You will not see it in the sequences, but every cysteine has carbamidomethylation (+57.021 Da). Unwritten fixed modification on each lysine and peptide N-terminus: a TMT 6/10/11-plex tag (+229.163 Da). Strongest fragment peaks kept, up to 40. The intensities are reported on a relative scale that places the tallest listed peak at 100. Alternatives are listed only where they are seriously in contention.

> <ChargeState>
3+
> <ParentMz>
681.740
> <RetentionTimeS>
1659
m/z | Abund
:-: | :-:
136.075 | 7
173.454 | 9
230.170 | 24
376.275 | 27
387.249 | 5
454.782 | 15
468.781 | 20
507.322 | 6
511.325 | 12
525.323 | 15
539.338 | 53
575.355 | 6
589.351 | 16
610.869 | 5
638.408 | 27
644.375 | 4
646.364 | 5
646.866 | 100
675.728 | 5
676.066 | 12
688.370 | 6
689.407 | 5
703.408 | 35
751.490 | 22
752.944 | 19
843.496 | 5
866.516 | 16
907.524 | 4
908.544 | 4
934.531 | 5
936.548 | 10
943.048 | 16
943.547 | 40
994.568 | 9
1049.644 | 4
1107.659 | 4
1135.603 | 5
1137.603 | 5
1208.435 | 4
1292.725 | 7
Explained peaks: [(376.275, "y1"), (539.338, "y2"), (638.408, "y3"), (751.490, "y4"), (866.516, "y5"), (994.568, "y6"), (1107.659, "y7"), (387.249, "b3 2+"), (936.548, "b4"), (468.781, "b4 2+"), (1049.644, "b5"), (525.323, "b5 2+"), (589.351, "b6 2+"), (1292.725, "b7"), (646.866, "b7 2+"), (703.408, "b8 2+"), (752.944, "b9 2+"), (676.066, "precursor-NH3 3+"), (136.075, "immonium Y"), (230.170, "tag ion")]
Peptide candidates:
1) EKGYLQDLVYK, secure, 99%
Chemical formula: C87[13C]12H158N17[15N]3O25 | Monoisotopic mass: 2042.2021 Da | Matched intensity: 72% | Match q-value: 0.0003 | Neutral mass: 2042.198 Da | Order not fixed by the main ion series: E1-G3

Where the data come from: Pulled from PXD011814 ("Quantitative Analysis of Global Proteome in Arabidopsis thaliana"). Origin (species): Arabidopsis thaliana. The sample: material: seedling. Digestion of the proteins employed trypsin. The measurements used Q Exactive as the mass spectrometer and HCD for fragmentation.